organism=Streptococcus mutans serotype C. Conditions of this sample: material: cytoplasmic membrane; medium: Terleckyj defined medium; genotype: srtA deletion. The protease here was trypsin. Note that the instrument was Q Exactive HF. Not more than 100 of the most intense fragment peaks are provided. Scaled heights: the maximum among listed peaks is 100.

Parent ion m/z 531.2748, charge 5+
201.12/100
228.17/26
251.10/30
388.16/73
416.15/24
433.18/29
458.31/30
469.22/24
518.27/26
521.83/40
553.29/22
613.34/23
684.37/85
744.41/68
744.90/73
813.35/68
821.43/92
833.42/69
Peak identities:
- 613.34: y4
- 684.37: y5 +A
- 821.43: y6 +H
- 553.29: y9++ +ANV
- 744.41: y13++
- 433.18: b5
- 416.15: b5-NH3
- 744.90: y13++ M+1
Putative peptide: NGFGGIGGDYVKPTALANVHAFYKR (very likely)
Chemical formula: C122H182N34O33
Calculated mass: 2651.3609 Da
Precursor error: -8.7 ppm
Protein match: Dihydroorotate dehydrogenase (pyrD, A0AAX1JZC7)
Precursor neutral mass: 2651.338 Da